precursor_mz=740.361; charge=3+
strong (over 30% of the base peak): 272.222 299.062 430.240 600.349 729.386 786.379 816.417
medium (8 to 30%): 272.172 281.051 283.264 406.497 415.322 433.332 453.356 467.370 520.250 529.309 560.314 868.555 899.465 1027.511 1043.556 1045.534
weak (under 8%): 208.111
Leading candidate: EGEIDFMLSVAQISYNQFK 60%
Precursor neutral mass: 2218.061 Da
Peak assignments: 786.379: y6; 899.465: y7 +I; 1027.511: y8 +Q; 1045.534: y18++
Looks chimeric with: IITTVLQVISNVIDYNMNISEAVSAPR (4+), giving 272.172: y2; 430.240: y4; 529.309: y5; 600.349: y6; 729.386: y7; 816.417: y8; 868.555: b8

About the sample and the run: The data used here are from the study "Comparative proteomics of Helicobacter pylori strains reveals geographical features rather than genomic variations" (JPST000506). Proteolytic enzyme: trypsin.